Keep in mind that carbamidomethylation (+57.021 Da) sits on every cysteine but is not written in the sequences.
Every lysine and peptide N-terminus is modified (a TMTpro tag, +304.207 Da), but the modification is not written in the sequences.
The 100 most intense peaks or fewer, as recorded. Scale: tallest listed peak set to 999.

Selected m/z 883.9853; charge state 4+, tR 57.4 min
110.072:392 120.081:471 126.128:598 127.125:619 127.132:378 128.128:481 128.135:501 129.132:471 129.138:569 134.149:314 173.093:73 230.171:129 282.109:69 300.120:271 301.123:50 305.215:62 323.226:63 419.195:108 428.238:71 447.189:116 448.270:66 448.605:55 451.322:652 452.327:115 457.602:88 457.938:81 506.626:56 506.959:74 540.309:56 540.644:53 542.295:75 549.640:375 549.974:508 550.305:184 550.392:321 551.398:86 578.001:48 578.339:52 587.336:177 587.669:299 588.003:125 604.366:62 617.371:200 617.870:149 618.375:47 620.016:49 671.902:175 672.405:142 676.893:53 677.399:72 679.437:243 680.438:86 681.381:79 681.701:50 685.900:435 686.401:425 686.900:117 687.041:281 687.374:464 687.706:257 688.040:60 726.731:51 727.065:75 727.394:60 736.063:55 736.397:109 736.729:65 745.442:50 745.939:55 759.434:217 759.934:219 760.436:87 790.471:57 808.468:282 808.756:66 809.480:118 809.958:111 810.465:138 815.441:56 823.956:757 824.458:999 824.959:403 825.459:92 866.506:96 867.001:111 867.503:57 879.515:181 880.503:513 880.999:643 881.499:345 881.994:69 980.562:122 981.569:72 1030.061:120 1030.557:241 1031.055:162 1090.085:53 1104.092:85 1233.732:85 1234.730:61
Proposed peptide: VFRPSALASHFELPSDFFSLTAEEVK
Match confidence: high, 99%
Theoretical neutral mass: 3531.8899 Da; Explained intensity: 86%; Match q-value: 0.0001; Protein match: UBX domain-containing protein 6 (Ubxn6, Q99PL6); Protein positions: 276-301; Protein's organism: Mus musculus; Order not shown by the fragments: V1-S9, P14-D16, F18-L20, A22-E23
Ions assigned:
- 110.072: immonium H
- 120.081: immonium F
- 126.128: reporter ion
- 127.125: reporter ion
- 127.132: reporter ion
- 128.128: reporter ion
- 128.135: reporter ion
- 129.132: reporter ion
- 129.138: reporter ion
- 134.149: reporter ion
- 173.093: internal TA
- 282.109: internal PSD-H2O
- 300.120: internal PSD
- 301.123: internal PSD isotope
- 305.215: cleaved tag
- 447.189: internal PSDF
- 451.322: y1
- 452.327: y1 isotope
- 457.602: b10^3
- 457.938: b10^3 isotope
- 506.626: b11^3
- 506.959: b11^3 isotope
- 549.640: b12^3
- 549.974: b12^3 isotope
- 550.305: b12^3 2nd isotope
- 550.392: y2
- 551.398: y2 isotope
- 587.336: b13^3
- 587.669: b13^3 isotope
- 588.003: b13^3 2nd isotope
- 617.371: b9^2
- 617.870: b9^2 isotope
- 618.375: b9^2 2nd isotope
- 676.893: b10-H2O^2
- 677.399: b10-H2O^2 isotope
- 679.437: y3
- 680.438: y3 isotope
- 685.900: b10^2
- 686.401: b10^2 isotope
- 686.900: b10^2 2nd isotope
- 687.041: b16^3
- 687.374: b16^3 isotope
- 687.706: b16^3 2nd isotope
- 688.040: b16^3 3rd isotope
- 736.063: b17^3
- 736.397: b17^3 isotope
- 736.729: b17^3 2nd isotope
- 759.434: b11^2
- 759.934: b11^2 isotope
- 760.436: b11^2 2nd isotope
- 790.471: y4-H2O
- 815.441: b12-NH3^2
- 823.956: b12^2
- 824.458: b12^2 isotope
- 824.959: b12^2 2nd isotope
- 825.459: b12^2 3rd isotope
- 879.515: y5
- 880.503: b13^2
- 880.999: b13^2 isotope
- 881.499: b13^2 2nd isotope
- 881.994: b13^2 3rd isotope
- 980.562: y6
- 981.569: y6 isotope
- 1030.061: b16^2
- 1030.557: b16^2 isotope
- 1031.055: b16^2 2nd isotope
- 1233.732: b9
- 1234.730: b9 isotope

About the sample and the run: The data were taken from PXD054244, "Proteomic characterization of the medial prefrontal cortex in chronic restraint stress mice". Organism: Mus musculus. Medial prefrontal cortex lysed in SDS buffer with protease inhibitors, reduced with DTT, alkylated with iodoacetamide, acetone precipitated, digested, TMT labelled; LC-MS/MS on Orbitrap Fusion Lumos. Sample conditions: material: medial prefrontal cortex. Digestion enzyme: trypsin. Analysis was carried out on Orbitrap Fusion Lumos.